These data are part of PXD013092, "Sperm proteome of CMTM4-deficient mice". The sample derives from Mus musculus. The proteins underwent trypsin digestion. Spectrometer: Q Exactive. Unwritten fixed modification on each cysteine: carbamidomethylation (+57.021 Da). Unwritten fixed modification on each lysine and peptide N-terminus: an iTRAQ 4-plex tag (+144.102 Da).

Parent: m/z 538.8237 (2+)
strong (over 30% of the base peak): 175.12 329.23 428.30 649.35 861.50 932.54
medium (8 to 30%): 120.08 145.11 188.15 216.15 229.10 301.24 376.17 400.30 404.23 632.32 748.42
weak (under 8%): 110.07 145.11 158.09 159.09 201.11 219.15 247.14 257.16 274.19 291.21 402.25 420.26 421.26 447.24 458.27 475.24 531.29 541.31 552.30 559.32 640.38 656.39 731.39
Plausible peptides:
1) ALVPMFVR: confident
Molecular formula: C48[13C]3H85N12[15N]O10S
Mass error: -0.5 ppm
Backbone bonds with an ion: 7 of 7
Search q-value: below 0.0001
Protein: NADPH--cytochrome P450 reductase (Por, P37040)
Residues: 507-514
Neutral mass: 1075.633 Da
Stretches of unproven order: none
Interpreted peaks: 120.08 is Imm-F, 145.11 is intact tag, 158.09 is y1-NH3, 175.12 is y1, 188.15 is a1, 201.11 is int(PM-CO), 216.15 is b1, 219.15 is int(FV-CO), 229.10 is int(PM), 247.14 is int(FV), 257.16 is y2-NH3, 274.19 is y2, 301.24 is a2, 329.23 is b2, 376.17 is int(PMF), 400.30 is a3, 404.23 is y3-NH3, 421.26 is y3, 428.30 is b3, 475.24 is int(VPMF), 552.30 is y4, 632.32 is y5-NH3, 649.35 is y5, 656.39 is b5, 731.39 is y6-NH3, 748.42 is y6, 861.50 is y7